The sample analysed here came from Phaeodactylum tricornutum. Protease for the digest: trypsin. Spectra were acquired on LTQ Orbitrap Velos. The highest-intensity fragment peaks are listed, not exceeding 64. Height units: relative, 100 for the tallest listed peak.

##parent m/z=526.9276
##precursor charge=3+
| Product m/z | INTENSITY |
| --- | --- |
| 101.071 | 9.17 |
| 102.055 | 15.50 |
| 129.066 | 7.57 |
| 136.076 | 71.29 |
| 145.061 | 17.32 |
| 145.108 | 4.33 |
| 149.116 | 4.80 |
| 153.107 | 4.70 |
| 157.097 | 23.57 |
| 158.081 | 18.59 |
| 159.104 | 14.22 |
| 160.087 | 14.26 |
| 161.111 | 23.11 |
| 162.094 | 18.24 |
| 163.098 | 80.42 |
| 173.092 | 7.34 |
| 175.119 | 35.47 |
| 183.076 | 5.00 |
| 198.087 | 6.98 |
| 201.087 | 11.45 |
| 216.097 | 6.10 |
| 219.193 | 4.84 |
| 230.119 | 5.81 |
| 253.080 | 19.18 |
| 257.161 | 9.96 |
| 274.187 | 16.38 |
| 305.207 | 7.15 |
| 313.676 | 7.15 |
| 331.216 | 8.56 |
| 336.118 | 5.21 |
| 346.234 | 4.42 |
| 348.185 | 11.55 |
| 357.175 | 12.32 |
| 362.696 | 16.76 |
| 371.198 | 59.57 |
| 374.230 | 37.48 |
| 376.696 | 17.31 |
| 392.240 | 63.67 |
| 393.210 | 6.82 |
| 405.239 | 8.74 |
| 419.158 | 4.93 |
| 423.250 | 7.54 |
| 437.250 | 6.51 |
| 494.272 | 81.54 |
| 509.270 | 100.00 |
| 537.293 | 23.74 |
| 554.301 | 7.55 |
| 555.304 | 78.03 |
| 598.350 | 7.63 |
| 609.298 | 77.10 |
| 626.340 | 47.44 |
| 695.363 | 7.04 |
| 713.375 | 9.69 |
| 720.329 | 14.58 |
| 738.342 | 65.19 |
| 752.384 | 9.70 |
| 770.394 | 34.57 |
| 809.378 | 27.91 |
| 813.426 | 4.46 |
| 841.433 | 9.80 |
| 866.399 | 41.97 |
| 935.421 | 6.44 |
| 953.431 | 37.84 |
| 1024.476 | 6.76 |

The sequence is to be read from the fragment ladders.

The precursor at m/z 526.9276 with charge 3+ has a neutral mass of 1577.761 Da.

Take water plus a proton (19.018) as the start and read the y series from the C-terminus:
y1 175.119: +156.101 = R
y2 274.187: +99.068 = V
y3 437.250: +163.063 = Y
y4 494.272: +57.022 = G
y5 609.298: +115.026 = D
y6 738.342: +129.044 = E
y7 809.378: +71.036 = A
y8 866.399: +57.021 = G
y9 953.431: +87.032 = S
y10 1024.476: +71.045 = A
Subtract the last y ion from the whole peptide (MH+): 554.29 = a gap (could be S + Y, after taking off the terminal +304.21, in either order)

Stepping through the b ions from the N-terminus, beginning from a proton (1.007):
b1 392.240: +391.233 = S with the terminal +304.21
b2 555.304: +163.064 = Y
b3 626.340: +71.036 = A
b4 713.375: +87.035 = S
b5 770.394: +57.019 = G
b6 841.433: +71.039 = A

So the match is (itraq8)-SYASGAEDGYVR, and its mass works out to 1577.763 Da.

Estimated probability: 0.99
Ions assigned: y4 at 494.272 | b2 at 555.304 | y5 at 609.298 | immonium Y at 136.076 | y6 at 738.342 | b1 at 392.240 | b3 at 626.340 | y8 at 866.399 | y9 at 953.431 | y1 at 175.119 | b5 at 770.394 | y7 at 809.378 | b2-18 at 537.293 | internal SG at 145.061 | y2 at 274.187 | immonium E at 102.055 | y6-18 at 720.329 | internal AE at 201.087 | y2-17 at 257.161 | b6 at 841.433 | b5-18 at 752.384 | b4 at 713.375 | internal GA-28 at 101.071 | a3 at 598.350 | internal GA at 129.066 | internal AE-28 at 173.092 | b4-18 at 695.363 | internal ASG-18 at 198.087 | y10 at 1024.476 | y3 at 437.250 | y9-18 at 935.421 | internal ASG at 216.097 | internal DGY at 336.118 | internal AE-18 at 183.076